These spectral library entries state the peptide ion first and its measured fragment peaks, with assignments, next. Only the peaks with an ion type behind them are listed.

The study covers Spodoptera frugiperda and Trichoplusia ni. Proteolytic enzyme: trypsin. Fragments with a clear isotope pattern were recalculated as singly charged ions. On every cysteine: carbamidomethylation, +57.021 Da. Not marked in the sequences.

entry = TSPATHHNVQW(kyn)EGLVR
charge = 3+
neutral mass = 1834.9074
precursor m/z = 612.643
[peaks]
[161.092, 100] a2+
[110.072, 87] imm. H
[175.119, 80] y1+
[1241.638, 77] y10+
[1647.833, 72] y14+
[444.294, 57] y4+
[763.411, 57] y6+
[658.303, 51] internal PATHHN
[1104.578, 50] y9+
[189.087, 47] b2+
[573.336, 42] y5+
[891.474, 41] y7+
[990.538, 26] y8+
[1378.693, 19] y11+
//
Probability correct: 90%